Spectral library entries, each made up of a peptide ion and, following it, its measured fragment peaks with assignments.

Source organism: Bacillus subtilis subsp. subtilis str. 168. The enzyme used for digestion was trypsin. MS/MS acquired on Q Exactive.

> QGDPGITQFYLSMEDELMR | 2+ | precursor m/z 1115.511
101.073[5.1] a1
129.103[5.8]
136.077[4.1] immonium Y
155.083[20.7]
168.079[5.1] b2-H2O
172.109[3.3]
175.120[20.7] y1
183.150[11.1]
186.089[4.9] b2
209.773[25.4]
211.145[12.0]
218.150[4.6]
230.115[3.7]
240.172[17.6]
268.167[17.1] internal PGI
283.105[18.2] b3-H2O
284.087[9.0] b3-NH3
301.117[13.1] b3
351.204[12.5]
369.216[7.5] internal PGIT
381.145[11.2] b4-NH3
381.250[3.9]
410.167[10.2]
414.272[21.3]
419.244[3.8] y3
437.178[6.5] b5-H2O
438.166[35.8] b5-NH3
497.275[7.5] internal PGITQ
513.346[6.3]
523.257[9.6]
548.288[8.5] y4
551.248[14.7] b6-NH3
568.276[24.5] b6
586.573[3.3]
613.806[3.7]
663.315[3.5] y5
680.401[6.5]
711.298[4.1]
792.363[6.6] y6
923.406[9.3] y7
927.435[3.5] b9-NH3
965.955[7.9]
966.469[11.8]
978.431[13.4]
996.443[19.1]
996.455[6.1]
1010.428[44.8] y8
1053.498[8.0]
1109.521[22.2]
1123.521[38.8] y9
1127.547[7.8]
1192.726[26.2]
1226.614[7.9]
1227.591[4.1]
1286.583[58.6] y10
1363.654[15.7]
1410.728[12.5]
1433.638[10.0] y11
1434.660[33.6]
1562.705[23.5]
1663.755[100.0]
1833.879[4.2]
1930.910[8.8]
2213.018[32.3]
How sure: 99%